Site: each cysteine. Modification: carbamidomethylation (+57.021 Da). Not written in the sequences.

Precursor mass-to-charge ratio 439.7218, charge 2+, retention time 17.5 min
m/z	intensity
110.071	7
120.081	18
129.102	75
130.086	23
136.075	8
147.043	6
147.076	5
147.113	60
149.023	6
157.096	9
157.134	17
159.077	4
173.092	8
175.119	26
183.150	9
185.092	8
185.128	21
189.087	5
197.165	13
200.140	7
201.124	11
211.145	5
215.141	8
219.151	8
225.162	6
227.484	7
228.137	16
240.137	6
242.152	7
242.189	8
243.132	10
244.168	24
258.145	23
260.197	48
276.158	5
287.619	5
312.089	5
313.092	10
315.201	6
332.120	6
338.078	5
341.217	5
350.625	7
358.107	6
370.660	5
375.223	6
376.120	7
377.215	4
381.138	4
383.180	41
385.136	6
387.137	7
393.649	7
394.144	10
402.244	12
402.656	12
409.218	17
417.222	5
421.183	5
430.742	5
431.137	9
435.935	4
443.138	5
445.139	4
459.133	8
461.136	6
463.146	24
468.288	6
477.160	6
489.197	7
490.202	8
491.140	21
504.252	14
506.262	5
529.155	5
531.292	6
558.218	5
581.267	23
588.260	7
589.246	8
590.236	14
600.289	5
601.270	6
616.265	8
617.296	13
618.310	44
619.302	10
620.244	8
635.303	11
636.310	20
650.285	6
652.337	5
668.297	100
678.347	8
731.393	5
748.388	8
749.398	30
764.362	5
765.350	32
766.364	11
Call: LPSGDFSR
Probability: 99%
Molecular formula: C38H59N11O13
Matched intensity: 23%
Bond coverage: 6 of 7
Protein match: Laminin subunit alpha-3 (LAMA3, A0AAA9RWY8)
Residues: 1960-1967
Protein's organism: Bos taurus
Observed mass: 877.429 Da
Order not fixed by the main ion series: G4-D5
Ion assignments:
668.297 y(6)
383.180 y(7)^2
765.350 y(7)
175.119 y(1)
581.267 y(5)
120.081 F immonium
409.218 y(3)
617.296 b(6)
183.150 a(2)
650.285 y(6)-H2O
211.145 b(2)
Likely also present: KLEMDLK (2+), giving y(1) 147.113, y(2) 260.197, y(3) 375.223, y(4) 506.262, y(5) 635.303, y(6) 748.388

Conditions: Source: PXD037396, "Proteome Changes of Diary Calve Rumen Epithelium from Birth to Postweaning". The sample material stems from Bos taurus. The sample: strain: Holstein; material: rumen epithelium. Peptides were produced with trypsin as the protease. Recorded with HCD fragmentation (instrument: Q Exactive HF).